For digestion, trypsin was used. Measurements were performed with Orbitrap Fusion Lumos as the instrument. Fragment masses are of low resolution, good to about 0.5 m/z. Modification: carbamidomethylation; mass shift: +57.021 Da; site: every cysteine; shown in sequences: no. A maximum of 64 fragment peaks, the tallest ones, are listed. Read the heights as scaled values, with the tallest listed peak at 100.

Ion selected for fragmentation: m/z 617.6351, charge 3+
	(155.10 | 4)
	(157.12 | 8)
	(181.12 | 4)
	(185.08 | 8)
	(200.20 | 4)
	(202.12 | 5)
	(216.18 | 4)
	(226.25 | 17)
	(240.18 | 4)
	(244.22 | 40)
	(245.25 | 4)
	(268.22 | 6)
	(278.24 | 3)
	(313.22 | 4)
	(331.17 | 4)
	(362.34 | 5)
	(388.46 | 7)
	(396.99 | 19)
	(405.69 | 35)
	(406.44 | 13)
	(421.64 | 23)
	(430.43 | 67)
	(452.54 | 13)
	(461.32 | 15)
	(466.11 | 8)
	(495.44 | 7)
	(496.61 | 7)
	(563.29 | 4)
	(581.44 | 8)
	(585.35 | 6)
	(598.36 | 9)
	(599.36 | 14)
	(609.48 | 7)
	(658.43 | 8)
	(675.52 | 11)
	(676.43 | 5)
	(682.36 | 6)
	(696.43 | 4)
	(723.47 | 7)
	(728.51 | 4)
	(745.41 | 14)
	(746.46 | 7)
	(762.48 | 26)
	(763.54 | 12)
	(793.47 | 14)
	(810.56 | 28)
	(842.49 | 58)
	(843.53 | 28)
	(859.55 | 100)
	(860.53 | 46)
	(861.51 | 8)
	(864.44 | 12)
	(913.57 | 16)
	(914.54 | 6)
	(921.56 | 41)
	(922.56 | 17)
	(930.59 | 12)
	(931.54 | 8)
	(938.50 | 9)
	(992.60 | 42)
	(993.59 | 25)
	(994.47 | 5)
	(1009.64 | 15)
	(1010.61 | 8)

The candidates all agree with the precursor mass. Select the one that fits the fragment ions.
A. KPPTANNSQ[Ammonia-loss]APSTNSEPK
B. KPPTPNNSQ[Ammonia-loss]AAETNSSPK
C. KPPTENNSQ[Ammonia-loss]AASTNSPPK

KPPTANNSQ[Ammonia-loss]APSTNSEPK, option A. How many b and y ions does each candidate match? 20 for A, 7 for B and 3 for C.

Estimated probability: 85%
What each peak is: 244.22 (y2), 675.52 (y6), 762.48 (y7), 859.55 (y8), 430.43 (y8 2+), 930.59 (y9), 466.11 (y9 2+), 226.25 (b2), 495.44 (b5), 609.48 (b6), 723.47 (b7), 362.34 (b7 2+), 810.56 (b8), 405.69 (b8 2+), 921.56 (b9), 461.32 (b9 2+), 992.60 (b10), 696.43 (b14 2+), 658.43 (y6-NH3), 745.41 (y7-NH3), 842.49 (y8-NH3), 913.57 (y9-NH3), 793.47 (b8-NH3), 452.54 (b9-H2O 2+), 581.44 (a6), 676.43 (y6 isotope), 746.46 (y7-NH3 isotope), 763.54 (y7 isotope), 843.53 (y8-NH3 isotope), 860.53 (y8 isotope), 914.54 (y9-NH3 isotope), 922.56 (b9 isotope), 931.54 (y9 isotope), 993.59 (b10 isotope)